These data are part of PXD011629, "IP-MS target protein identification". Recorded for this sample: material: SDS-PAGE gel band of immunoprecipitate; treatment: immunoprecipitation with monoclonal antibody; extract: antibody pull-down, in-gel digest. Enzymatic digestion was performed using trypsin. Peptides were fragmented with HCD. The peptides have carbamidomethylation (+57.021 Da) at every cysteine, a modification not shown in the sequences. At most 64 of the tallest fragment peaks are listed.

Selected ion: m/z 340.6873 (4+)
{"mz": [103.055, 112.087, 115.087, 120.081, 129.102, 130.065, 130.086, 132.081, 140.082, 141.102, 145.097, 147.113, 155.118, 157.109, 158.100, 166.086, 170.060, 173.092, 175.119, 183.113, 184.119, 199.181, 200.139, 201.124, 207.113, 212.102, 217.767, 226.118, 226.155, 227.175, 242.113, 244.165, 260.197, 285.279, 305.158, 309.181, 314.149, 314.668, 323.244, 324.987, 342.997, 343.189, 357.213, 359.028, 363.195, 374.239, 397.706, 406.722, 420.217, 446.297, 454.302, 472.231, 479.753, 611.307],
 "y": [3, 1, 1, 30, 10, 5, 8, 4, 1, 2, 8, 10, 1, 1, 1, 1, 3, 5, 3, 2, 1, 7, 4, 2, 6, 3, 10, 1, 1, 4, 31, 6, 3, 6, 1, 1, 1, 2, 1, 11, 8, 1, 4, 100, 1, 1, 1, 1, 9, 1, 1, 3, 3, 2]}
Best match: RWERPNFNIK - 0.99
Calculated monoisotopic mass: 1358.7208 Da | Precursor mass error: -0.5 ppm | Matched intensity: 25% | Bonds covered: 8 of 9 | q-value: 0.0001 | Order not shown by the fragments: R1-W2
Annotated peaks:
112.087	Imm-R-17
120.081	Imm-F
129.102	y1-18
130.086	y1-17
147.113	y1
260.197	y2
314.668	b4^2+
343.189	b2
357.213	y3-17
363.195	b5^2+
374.239	y3
420.217	b6^2+
472.231	b3
611.307	b4-17